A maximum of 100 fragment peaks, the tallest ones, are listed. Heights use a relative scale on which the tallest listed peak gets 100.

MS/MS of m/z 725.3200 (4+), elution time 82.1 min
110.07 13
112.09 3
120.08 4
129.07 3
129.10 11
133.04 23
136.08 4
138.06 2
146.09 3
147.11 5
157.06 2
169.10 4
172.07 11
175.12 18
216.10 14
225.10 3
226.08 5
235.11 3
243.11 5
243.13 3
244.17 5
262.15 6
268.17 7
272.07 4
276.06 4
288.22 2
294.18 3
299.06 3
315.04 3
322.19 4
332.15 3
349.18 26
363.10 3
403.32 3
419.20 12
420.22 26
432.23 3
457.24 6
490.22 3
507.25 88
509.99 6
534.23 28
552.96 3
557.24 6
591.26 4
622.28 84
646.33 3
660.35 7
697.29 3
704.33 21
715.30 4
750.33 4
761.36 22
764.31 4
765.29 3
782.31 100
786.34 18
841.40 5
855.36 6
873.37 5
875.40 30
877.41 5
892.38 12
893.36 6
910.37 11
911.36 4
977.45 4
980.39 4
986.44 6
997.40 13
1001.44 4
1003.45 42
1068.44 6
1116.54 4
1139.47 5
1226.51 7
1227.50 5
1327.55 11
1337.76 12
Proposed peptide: DFRN[Deamidated]GLGNQLSSGSHTSAASQC[Carbamidomethyl]DSASSR - very strong
Mods: deamidation on N4 and carbamidomethylation on C22
Calculated mass: 2897.2594 Da
Error: -2.9 ppm
Matched intensity: 77%
Bonds covered: 21 of 27
Protein match: Threonylcarbamoyladenosine tRNA methylthiotransferase (CDKAL1, Q5VV42)
Neutral mass: 2897.251 Da
Stretches of unproven order: D1-R3, S11-H15
Annotation:
| m/z | ion |
|---|---|
| 110.07 | imm H |
| 112.09 | imm R-NH3 |
| 120.08 | imm F |
| 133.04 | imm C(cam) |
| 172.07 | GN internal |
| 175.12 | y1 |
| 216.10 | SQ internal |
| 225.10 | SH internal |
| 235.11 | a2 |
| 243.11 | NQ internal |
| 262.15 | y2 |
| 276.06 | C[Carbamidomethyl]D internal |
| 332.15 | y3-NH3 |
| 349.18 | y3 |
| 363.10 | C[Carbamidomethyl]DS internal |
| 419.20 | b3 |
| 420.22 | y4 |
| 490.22 | y5-NH3 |
| 507.25 | y5 |
| 534.23 | b4 |
| 591.26 | b5 |
| 622.28 | y6 |
| 704.33 | b6 |
| 761.36 | b7 |
| 764.31 | y7-H2O |
| 765.29 | y7-NH3 |
| 782.31 | y7 |
| 875.40 | b8 |
| 893.36 | y8-NH3 |
| 910.37 | y8 |
| 980.39 | y9-NH3 |
| 986.44 | b9-NH3 |
| 997.40 | y9 |
| 1003.45 | b9 |
| 1068.44 | y10 |
| 1116.54 | b10 |
| 1139.47 | y11 |
| 1226.51 | y12 |
| 1327.55 | y13 |

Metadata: The specimen is from Homo sapiens. Sample conditions: strain: HEK293T; material: cells; method: Q Exactive, data-dependent MS/MS. The protein sample was treated with trypsin for digestion. Precursor fragmentation: HCD.